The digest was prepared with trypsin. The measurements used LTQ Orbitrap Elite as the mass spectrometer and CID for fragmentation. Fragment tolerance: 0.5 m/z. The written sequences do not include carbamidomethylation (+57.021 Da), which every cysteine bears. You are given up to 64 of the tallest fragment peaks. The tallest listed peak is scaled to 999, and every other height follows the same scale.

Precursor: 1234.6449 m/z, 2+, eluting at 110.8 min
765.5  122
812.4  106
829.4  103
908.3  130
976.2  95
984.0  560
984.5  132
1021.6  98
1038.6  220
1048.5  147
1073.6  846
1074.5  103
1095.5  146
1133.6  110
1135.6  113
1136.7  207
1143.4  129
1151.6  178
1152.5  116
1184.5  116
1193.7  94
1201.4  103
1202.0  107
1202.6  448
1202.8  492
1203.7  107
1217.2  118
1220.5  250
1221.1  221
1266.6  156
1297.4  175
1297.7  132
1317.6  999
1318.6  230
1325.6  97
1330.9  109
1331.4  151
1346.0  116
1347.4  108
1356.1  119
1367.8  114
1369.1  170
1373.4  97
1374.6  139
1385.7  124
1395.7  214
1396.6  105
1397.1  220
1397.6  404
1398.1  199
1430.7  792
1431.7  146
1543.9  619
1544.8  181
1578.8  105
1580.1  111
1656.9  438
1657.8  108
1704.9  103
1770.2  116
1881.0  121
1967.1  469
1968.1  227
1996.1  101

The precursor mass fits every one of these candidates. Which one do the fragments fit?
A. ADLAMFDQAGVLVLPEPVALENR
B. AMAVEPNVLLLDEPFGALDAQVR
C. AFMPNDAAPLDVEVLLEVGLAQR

Selected: B, AMAVEPNVLLLDEPFGALDAQVR.

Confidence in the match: confident, 99%
Peak assignments:
829.4 y8
1073.6 y10
1202.8 y11
1317.6 y12
1430.7 y13
1543.9 y14
1656.9 y15
1967.1 y18
984.0 y18++
1048.5 y19++
812.4 b8
1038.6 b10
1151.6 b11
1266.6 b12
1395.7 b13
1881.0 b18
1996.1 b19
1021.6 b10-NH3
1133.6 b11-H2O or y21++
1074.5 y10 M+1
1152.5 b11 M+1
1203.7 y11 M+1
1318.6 y12 M+1
1396.6 b13 M+1
1431.7 y13 M+1
1544.8 y14 M+1
1657.8 y15 M+1
1968.1 y18 M+1